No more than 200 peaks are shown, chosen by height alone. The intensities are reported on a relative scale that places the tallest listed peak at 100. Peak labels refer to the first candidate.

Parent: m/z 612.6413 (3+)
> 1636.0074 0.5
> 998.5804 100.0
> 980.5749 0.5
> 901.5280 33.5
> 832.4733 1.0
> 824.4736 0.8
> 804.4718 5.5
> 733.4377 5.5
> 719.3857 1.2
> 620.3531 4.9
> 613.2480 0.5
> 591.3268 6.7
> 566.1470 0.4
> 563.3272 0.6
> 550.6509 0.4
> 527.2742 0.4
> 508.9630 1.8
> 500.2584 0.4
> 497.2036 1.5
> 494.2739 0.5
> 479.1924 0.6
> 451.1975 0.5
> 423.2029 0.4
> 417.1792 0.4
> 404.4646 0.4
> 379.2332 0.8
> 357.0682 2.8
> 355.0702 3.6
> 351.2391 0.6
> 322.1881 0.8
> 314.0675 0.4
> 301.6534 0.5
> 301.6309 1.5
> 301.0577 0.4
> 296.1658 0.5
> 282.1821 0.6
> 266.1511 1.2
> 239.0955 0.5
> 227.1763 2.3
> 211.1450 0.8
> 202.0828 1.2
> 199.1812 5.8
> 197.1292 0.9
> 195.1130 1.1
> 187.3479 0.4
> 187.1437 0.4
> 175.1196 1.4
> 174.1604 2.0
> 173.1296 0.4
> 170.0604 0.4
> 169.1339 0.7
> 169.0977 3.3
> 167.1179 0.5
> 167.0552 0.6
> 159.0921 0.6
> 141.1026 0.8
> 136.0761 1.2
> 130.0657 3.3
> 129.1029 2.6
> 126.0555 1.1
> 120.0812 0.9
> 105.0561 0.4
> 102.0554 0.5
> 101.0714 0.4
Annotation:
- y1, 175.12
- y2, 322.19
- y4, 494.27
- y5, 591.33
- y5^2, 296.17
- y6, 719.39
- y7, 832.47
- b2, 202.08
- Imm-Q, 101.07
- Imm-E, 102.06
- Imm-F, 120.08
- Imm-Y, 136.08
- Imm-W, 159.09
Assignment: SNPVQYWEIQPATFR (more likely than not, 80%)
Measured neutral mass: 1834.902 Da

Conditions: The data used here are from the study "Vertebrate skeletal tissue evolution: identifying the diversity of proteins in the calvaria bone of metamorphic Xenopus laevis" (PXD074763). Source organism: Xenopus laevis. The sample: material: calvaria bone (frontoparietal); time: stage NF60 (metamorphic tadpole). Proteolysis was carried out with trypsin. What were the spectra measured on? Q Exactive HF-X. Charge deconvolution was applied to those fragments whose charge was readable.